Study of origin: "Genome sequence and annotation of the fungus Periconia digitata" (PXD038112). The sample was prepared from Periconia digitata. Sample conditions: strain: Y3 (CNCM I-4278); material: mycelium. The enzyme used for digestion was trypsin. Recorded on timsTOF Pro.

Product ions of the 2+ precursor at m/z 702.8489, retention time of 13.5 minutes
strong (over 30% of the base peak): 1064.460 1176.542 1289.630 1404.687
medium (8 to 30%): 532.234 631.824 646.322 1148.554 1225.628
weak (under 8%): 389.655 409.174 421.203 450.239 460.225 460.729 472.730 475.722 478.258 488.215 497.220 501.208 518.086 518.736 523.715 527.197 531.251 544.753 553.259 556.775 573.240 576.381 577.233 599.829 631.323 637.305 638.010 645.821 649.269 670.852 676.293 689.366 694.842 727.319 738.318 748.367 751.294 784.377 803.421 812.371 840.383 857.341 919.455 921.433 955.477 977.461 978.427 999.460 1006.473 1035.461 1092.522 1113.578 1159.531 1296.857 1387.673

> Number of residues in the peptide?
12 residues.

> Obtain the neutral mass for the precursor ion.
The value is 1403.683 Da, the product of (m/z − 1.00728) and 2.

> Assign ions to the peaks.
955.477 (y8); 1092.522 (y9); 450.239 (b4); 812.371 (b7); 532.234 (b9^2); 1176.542 (b10); 1289.630 (b11); 748.367 (b7-CH4SO); 999.460 (b9-CH4SO); 523.715 (b9-NH3^2); 1159.531 (b10-NH3); 1225.628 (b11-CH4SO); 1148.554 (a10); 670.852 (prec-CH4SO^2); 1404.687 (prec); 527.197 (int M(+15.99)QHN)

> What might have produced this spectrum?
ALQHSM(+15.99)QHNLLP
Certainty: highly likely
Not ruled out: nothing close

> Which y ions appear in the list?
y8 and y9.

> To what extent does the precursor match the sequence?
Calc. m/z 702.8563, error -10.5 ppm.